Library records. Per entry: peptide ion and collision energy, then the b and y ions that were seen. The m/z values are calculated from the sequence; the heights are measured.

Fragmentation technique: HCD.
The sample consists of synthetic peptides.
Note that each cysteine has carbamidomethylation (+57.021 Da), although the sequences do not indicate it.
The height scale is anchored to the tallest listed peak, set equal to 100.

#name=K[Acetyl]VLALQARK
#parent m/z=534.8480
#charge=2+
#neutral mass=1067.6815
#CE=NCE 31
"No.","peak_mz","Relative intensity","label"
"1","147.11","2","y1"
"2","270.18","38","b2"
"3","303.21","2","y2"
"4","308.20","1","y5^2"
"5","343.72","1","y6^2"
"6","374.25","5","y3"
"7","383.27","15","b3"
"8","400.26","9","y7^2"
"9","449.80","3","y8^2"
"10","454.30","5","b4"
"11","502.31","13","y4"
"12","567.39","1","b5"
"13","615.39","21","y5"
"14","686.43","40","y6"
"15","799.51","100","y7"
"16","898.58","11","y8"
"17","922.58","1","b8"
END

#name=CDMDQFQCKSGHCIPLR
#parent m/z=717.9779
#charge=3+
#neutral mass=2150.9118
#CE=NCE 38
"No.","peak_mz","Relative intensity","label"
"1","175.12","57","y1"
"2","276.06","63","b2"
"3","385.26","100","y3"
"4","398.22","8","y6^2"
"5","407.11","11","b3"
"6","498.34","14","y4"
"7","522.13","11","b4"
"8","534.29","9","y9^2"
"9","614.31","9","y10^2"
"10","658.37","32","y5"
"11","751.87","12","y12^2"
"12","795.43","16","y6"
"13","815.90","2","y13^2"
"14","852.45","30","y7"
"15","873.41","4","y14^2"
"16","938.93","2","y15^2"
"17","939.48","53","y8"
"18","1067.58","18","y9"
"19","1227.61","18","y10"
"20","1355.67","7","y11"
END

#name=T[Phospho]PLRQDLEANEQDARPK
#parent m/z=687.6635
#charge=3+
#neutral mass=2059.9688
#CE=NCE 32
"No.","peak_mz","Relative intensity","label"
"1","147.11","18","y1"
"2","244.17","39","y2"
"3","400.27","15","y3"
"4","422.22","22","y7^2"
"5","471.30","77","y4"
"6","479.24","18","y8^2"
"7","514.76","52","y9^2"
"8","579.28","18","y10^2"
"9","586.33","100","y5"
"10","714.39","96","y6"
"11","835.42","20","y14^2"
"12","843.43","58","y7"
"13","904.43","14","b7"
"14","940.48","70","y16^2"
"15","957.47","71","y8"
"16","1028.51","38","y9"
"17","1033.47","17","b8"
"18","1157.55","17","y10"
END

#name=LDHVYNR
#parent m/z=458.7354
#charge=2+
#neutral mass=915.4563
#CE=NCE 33
"No.","peak_mz","Relative intensity","label"
"1","175.12","31","y1"
"2","229.12","3","b2"
"3","289.16","8","y2"
"4","344.68","85","y5^2"
"5","366.18","38","b3"
"6","402.19","35","y6^2"
"7","452.23","90","y3"
"8","465.25","5","b4"
"9","551.29","100","y4"
"10","688.35","31","y5"
"11","803.38","15","y6"
END

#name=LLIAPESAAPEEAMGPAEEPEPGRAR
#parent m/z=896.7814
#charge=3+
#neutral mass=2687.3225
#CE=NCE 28
"No.","peak_mz","Relative intensity","label"
"1","175.12","4","y1"
"2","227.18","43","b2"
"3","278.67","1","y5^2"
"4","340.26","22","b3"
"5","411.30","6","b4"
"6","556.33","7","y5"
"7","633.32","2","y12^2"
"8","734.35","3","y14^2"
"9","782.43","7","y7"
"10","798.88","4","y15^2"
"11","911.47","4","y8"
"12","911.92","44","y17^2"
"13","947.44","15","y18^2"
"14","982.96","9","y19^2"
"15","1026.48","21","y20^2"
"16","1091.00","7","y21^2"
"17","1139.52","100","y22^2"
"18","1175.04","27","y23^2"
"19","1231.58","16","y24^2"
END

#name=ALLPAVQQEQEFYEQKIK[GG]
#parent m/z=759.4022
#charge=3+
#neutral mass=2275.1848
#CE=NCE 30
"No.","peak_mz","Relative intensity","label"
"1","185.13","100","b2"
"2","261.16","32","y1"
"3","298.21","17","b3"
"4","374.24","19","y2"
"5","461.75","3","y6^2"
"6","502.33","21","y3"
"7","535.29","2","y7^2"
"8","630.39","21","y4"
"9","759.44","76","y5"
"10","792.39","3","y11^2"
"11","856.42","5","y12^2"
"12","905.95","4","y13^2"
"13","922.50","32","y6"
"14","941.47","3","y14^2"
"15","990.00","93","y15^2"
"16","1008.53","3","b17^2"
"17","1046.54","9","y16^2"
"18","1069.57","16","y7"
"19","1198.61","9","y8"
"20","1326.67","4","y9"
"21","1455.71","6","y10"
"22","1583.77","3","y11"
END

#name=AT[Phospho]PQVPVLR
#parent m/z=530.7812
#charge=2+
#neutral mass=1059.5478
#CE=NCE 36
"No.","peak_mz","Relative intensity","label"
"1","175.12","16","y1"
"2","242.67","3","y4^2"
"3","253.06","2","b2"
"4","288.20","3","y2"
"5","404.76","16","y7^2"
"6","484.32","100","y4"
"7","583.39","43","y5"
"8","711.45","43","y6"
"9","808.50","26","y7"
END

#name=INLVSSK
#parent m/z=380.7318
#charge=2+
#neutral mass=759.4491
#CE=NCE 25
"No.","peak_mz","Relative intensity","label"
"1","147.11","6","y1"
"2","228.13","44","b2"
"3","234.14","10","y2"
"4","321.18","51","y3"
"5","324.19","2","y6^2"
"6","341.22","7","b3"
"7","420.25","33","y4"
"8","533.33","73","y5"
"9","647.37","100","y6"
END

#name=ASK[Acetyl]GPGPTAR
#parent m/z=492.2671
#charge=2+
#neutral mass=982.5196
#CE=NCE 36
"No.","peak_mz","Relative intensity","label"
"1","159.08","3","b2"
"2","175.12","6","y1"
"3","246.16","2","y2"
"4","299.67","11","y6^2"
"5","328.18","1","y7^2"
"6","329.18","3","b3"
"7","386.20","2","b4"
"8","413.23","4","y8^2"
"9","444.26","10","y4"
"10","483.26","1","b5"
"11","501.28","11","y5"
"12","598.33","63","y6"
"13","637.33","3","b7"
"14","655.35","100","y7"
"15","825.46","11","y8"
"16","912.49","1","y9"
END

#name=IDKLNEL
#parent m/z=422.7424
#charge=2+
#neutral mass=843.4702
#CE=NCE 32
"No.","peak_mz","Relative intensity","label"
"1","132.10","51","y1"
"2","229.12","13","b2"
"3","261.14","6","y2"
"4","357.21","36","b3"
"5","375.19","12","y3"
"6","470.30","13","b4"
"7","488.27","9","y4"
"8","616.37","31","y5"
"9","713.38","32","b6"
"10","731.39","100","y6"
END

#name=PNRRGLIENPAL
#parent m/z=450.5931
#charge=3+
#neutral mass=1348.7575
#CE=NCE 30
"No.","peak_mz","Relative intensity","label"
"1","132.10","4","y1"
"2","468.77","9","b8^2"
"3","525.79","100","b9^2"
"4","574.32","3","b10^2"
"5","609.84","10","b11^2"
END

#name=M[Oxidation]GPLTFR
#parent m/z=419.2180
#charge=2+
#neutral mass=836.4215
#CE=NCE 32
"No.","peak_mz","Relative intensity","label"
"1","175.12","32","y1"
"2","205.06","27","b2"
"3","302.12","8","b3"
"4","317.19","52","y5^2"
"5","322.19","23","y2"
"6","345.70","3","y6^2"
"7","423.24","82","y3"
"8","536.32","48","y4"
"9","633.37","100","y5"
"10","690.39","70","y6"
END

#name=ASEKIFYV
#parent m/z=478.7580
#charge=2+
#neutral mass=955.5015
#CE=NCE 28
"No.","peak_mz","Relative intensity","label"
"1","118.09","83","y1"
"2","159.08","21","b2"
"3","265.15","5","b5^2"
"4","281.15","44","y2"
"5","338.69","2","b6^2"
"6","416.21","12","b4"
"7","428.22","4","y3"
"8","529.30","31","b5"
"9","541.30","3","y4"
"10","669.40","14","y5"
"11","676.37","100","b6"
"12","798.44","23","y6"
"13","839.43","56","b7"
"14","885.47","16","y7"
END

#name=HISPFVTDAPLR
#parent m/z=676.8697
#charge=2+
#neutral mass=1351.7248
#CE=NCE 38
"No.","peak_mz","Relative intensity","label"
"1","175.12","16","y1"
"2","251.15","65","b2"
"3","288.20","1","y2"
"4","338.18","10","b3"
"5","385.26","13","y3"
"6","456.29","100","y4"
"7","571.32","5","y5"
"8","672.37","9","y6"
"9","771.44","8","y7"
"10","918.50","9","y8"
"11","1015.56","41","y9"
"12","1102.59","82","y10"
"13","1215.67","14","y11"
END